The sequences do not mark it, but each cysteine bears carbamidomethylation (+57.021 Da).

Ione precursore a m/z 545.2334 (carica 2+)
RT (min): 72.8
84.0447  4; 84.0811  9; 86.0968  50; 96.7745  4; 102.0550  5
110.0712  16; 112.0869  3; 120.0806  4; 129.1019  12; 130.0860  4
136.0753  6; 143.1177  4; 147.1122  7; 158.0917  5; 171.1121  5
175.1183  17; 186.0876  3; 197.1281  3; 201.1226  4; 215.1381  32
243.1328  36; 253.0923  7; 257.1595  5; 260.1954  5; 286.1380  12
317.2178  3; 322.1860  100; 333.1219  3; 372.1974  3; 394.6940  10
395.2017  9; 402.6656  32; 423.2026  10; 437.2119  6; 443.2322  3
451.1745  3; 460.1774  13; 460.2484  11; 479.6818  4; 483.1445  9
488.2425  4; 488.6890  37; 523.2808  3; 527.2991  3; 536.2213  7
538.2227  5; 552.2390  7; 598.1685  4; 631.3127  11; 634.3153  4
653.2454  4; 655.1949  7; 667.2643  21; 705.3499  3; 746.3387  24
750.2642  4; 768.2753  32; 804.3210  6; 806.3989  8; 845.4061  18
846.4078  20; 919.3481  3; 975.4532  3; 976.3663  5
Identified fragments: 175.1183 = y(1), 322.1860 = y(2), 437.2119 = y(3), 552.2390 = y(4), 667.2643 = y(5), 804.3210 = y(6), 402.6656 = y(6) 2+, 919.3481 = y(7), 460.1774 = y(7) 2+, 976.3663 = y(8), 488.6890 = y(8) 2+, 171.1121 = b(2), 286.1380 = b(3), 538.2227 = b(5), 653.2454 = b(6), 768.2753 = b(7), 158.0917 = y(1)-NH3, 451.1745 = y(7)-H2O 2+, 479.6818 = y(8)-H2O 2+, 750.2642 = b(7)-H2O, 143.1177 = a(2), 536.2213 = prec-H2O 2+, 253.0923 = int DH, 483.1445 = int DHDD, 86.0968 = imm L/I, 110.0712 = imm H, 112.0869 = imm R-NH3, 120.0806 = imm F
Possible identities:
- LGDHDDDFR: 99%
Modifications: none | Elemental formula: C45H64N14O18 | Theoretical neutral mass: 1088.4523 Da | Share of listed intensity explained: 58% | Neutral mass: 1088.452 Da | Order not fixed by the main ion series: none
Probably mixed in: LEVDGNPSTR/2 at m/z 544.27, with 243.1328 = b(2), 460.2484 = y(4), 631.3127 = y(6), 746.3387 = y(7), 845.4061 = y(8)

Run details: Recorded for this sample: organism: Synechococcus; treatment: cyanophage infection. The digest was prepared with trypsin. Precursors were fragmented using HCD; instrument: Q Exactive.